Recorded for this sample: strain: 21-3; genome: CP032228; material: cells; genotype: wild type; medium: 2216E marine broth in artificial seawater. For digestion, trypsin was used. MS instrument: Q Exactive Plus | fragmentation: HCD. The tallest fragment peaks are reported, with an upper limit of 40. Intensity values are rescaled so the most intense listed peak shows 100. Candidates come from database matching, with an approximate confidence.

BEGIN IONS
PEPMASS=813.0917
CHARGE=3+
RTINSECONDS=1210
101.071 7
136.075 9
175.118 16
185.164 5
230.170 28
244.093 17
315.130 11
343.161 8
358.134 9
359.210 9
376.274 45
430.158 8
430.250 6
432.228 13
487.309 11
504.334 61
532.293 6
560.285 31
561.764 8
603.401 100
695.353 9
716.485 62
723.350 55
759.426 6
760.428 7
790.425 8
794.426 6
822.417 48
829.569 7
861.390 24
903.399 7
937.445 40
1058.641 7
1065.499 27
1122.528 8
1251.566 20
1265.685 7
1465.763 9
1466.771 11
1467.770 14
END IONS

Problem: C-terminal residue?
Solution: Lysine (K)

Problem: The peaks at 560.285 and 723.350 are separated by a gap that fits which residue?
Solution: The step is 163.065; tyrosine (Y) has residue mass 163.063 and matches it.

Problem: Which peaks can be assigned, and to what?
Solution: 376.27 is y1 +K[+229.1629], 504.33 is y2 +Q, 603.40 is y3 +V, 716.49 is y4 +I, 829.57 is y5 +L, 1058.64 is y7 +DN, 432.23 is b2 +[+229.1629]-SD, 560.29 is b4 +GA, 723.35 is b5 +Y, 822.42 is b6 +V, 937.45 is b7 +D, 1065.50 is b8 +Q, 1122.53 is b9 +G, 1251.57 is b10 +E, 487.31 is y2-NH3, 532.29 is a4, 695.35 is a5, 794.43 is a6, 244.09 is DQ internal, 315.13 is QGE internal, 343.16 is VDQ internal, 358.13 is QDN internal, 430.16 is DQGE internal, 101.07 is Imm-Q, 136.08 is Imm-Y, 230.17 is cleaved tag

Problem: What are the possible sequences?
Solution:
1) [+229.1629]-SDGAYVDQGEQDNLIVQK[+229.1629]	0.99

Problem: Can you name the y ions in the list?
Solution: y1, y2, y3, y4, y5 and y7.

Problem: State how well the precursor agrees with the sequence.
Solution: The calculated m/z comes out at 813.0919, for an error of -0.2 ppm.

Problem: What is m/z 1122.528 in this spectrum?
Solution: Ion: b9. m/z: 1122.528. Corresponds to the first 9 residues (SDGAYVDQG), charge 1+.